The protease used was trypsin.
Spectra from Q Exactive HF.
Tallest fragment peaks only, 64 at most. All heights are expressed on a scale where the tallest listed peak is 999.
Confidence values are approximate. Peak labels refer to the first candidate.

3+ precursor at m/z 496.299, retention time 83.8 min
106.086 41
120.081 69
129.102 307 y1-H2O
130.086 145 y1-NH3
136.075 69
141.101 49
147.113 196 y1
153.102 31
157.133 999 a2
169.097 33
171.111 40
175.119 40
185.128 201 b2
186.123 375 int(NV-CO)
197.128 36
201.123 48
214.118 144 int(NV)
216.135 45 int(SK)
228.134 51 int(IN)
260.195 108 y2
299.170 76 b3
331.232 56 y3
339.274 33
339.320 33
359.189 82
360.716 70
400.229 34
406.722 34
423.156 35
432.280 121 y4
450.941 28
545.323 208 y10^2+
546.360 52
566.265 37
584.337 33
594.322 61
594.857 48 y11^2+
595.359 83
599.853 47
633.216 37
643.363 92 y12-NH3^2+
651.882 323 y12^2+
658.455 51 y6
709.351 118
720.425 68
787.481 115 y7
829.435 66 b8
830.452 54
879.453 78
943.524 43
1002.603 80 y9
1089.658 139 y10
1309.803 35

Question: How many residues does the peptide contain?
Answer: It has 14 residues.

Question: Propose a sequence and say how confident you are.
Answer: AINVSSKEILTALK
Confidence: firm, 99%

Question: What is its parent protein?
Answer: Translation initiation factor IF-2 (infB, A0ABM5LWF1), residues 12 to 25.

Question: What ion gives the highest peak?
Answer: The ion at m/z 157.133 is a2, corresponding to the first 2 residues (AI), charge 1+, minus CO.

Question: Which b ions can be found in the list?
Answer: b2, b3 and b8.